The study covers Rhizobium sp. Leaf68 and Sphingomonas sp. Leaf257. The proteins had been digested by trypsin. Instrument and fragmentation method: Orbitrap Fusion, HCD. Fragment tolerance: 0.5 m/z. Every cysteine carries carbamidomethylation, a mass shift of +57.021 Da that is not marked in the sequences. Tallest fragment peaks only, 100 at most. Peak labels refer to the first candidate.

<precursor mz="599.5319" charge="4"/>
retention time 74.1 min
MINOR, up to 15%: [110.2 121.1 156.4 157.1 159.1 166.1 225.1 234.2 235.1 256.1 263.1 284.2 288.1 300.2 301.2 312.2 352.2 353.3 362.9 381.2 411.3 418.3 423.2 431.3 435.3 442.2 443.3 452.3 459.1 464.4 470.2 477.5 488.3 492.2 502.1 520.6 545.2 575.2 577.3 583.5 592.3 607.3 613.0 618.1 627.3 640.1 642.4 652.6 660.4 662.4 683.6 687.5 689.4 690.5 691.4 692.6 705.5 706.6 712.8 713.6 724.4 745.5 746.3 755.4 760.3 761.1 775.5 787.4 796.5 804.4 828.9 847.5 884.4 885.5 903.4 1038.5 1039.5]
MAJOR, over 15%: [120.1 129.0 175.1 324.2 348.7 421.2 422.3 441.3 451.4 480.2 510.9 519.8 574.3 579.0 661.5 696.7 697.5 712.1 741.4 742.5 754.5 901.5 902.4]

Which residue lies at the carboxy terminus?
R = arginine.

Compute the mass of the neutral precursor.
It is 2394.098 Da, since (m/z − 1.00728) × 4 gives that value.

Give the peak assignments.
175.1 [y1], 312.2 [y2], 411.3 [y3], 574.3 [y4], 689.4 [y5], 804.4 [y6], 901.5 [y7], 451.4 [y7++], 1038.5 [y8], 519.8 [y8++], 613.0 [y9++], 661.5 [y10++], 696.7 [y11++], 754.5 [y12++], 381.2 [b4], 480.2 [b5], 627.3 [b6], 741.4 [b7], 796.5 [b14++], 884.4 [y7-NH3], 724.4 [b7-NH3], 129.0 [a2], 110.2 [H immonium], 120.1 [F immonium], 159.1 [W immonium], 575.2 [y4 13C], 690.5 [y5 13C], 742.5 [b7 13C], 902.4 [y7 13C], 1039.5 [y8 13C]

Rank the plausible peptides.
GVSHVFNFDAPWHPDDYVHR (confidence 0.99)

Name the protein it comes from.
DEAD-box ATP-dependent RNA helicase RhpA (NS319_14480, A0A147HTU6, Sphingomonas sanguinis), residues 312 to 331; it is shared, with other genes numbering 5.

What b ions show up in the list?
b4, b5, b6, b7 and b14.